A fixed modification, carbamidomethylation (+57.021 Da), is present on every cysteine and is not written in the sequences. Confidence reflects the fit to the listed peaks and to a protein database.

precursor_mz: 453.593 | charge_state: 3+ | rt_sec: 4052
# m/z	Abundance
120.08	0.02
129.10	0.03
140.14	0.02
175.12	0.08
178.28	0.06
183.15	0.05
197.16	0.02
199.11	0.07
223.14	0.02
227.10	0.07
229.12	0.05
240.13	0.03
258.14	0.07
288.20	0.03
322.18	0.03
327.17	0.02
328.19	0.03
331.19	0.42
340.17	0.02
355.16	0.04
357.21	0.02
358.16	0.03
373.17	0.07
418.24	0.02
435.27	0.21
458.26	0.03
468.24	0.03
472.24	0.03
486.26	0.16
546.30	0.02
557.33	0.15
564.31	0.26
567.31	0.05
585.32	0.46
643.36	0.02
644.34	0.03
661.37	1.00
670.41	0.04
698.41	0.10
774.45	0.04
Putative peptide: KEDLVLPEFLR
How sure: 0.99
Modified residues: none
Theoretical neutral mass: 1357.7606 Da
Explained intensity: 93%
Backbone bonds with an ion: 9 of 10
Protein match: Regulator of G-protein signaling 12 (RGS12, O14924)
Protein positions: 1211-1221
Measured neutral mass: 1357.757 Da
Order taken from the database: K1-E2
Ion assignments:
* 120.08 = immonium F
* 175.12 = y(1)
* 199.11 = int. PE-CO
* 227.10 = int. PE
* 229.12 = int. DL
* 240.13 = b(2)-H2O
* 258.14 = b(2)
* 288.20 = y(2)
* 322.18 = y(5)-H2O++
* 328.19 = int. DLV
* 331.19 = y(5)++
* 355.16 = b(3)-H2O
* 358.16 = int. EDL
* 373.17 = b(3)
* 418.24 = y(3)-NH3
* 435.27 = y(3)
* 458.26 = a(4)
* 468.24 = b(4)-H2O
* 486.26 = b(4)
* 546.30 = y(4)-H2O
* 557.33 = a(5)
* 564.31 = y(4)
* 567.31 = b(5)-H2O
* 585.32 = b(5)
* 643.36 = y(5)-H2O
* 644.34 = y(5)-NH3
* 661.37 = y(5)
* 670.41 = a(6)
* 698.41 = b(6)
* 774.45 = y(6)

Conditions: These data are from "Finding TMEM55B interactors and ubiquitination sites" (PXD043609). The sample was prepared from Homo sapiens. The sample: strain: U2OS; material: cells; genotype: overexpression of TMEM55B-GFP; extract: GFP immunoprecipitation, gel bands. Proteins were digested with trypsin. Acquired on Orbitrap Fusion Lumos with HCD.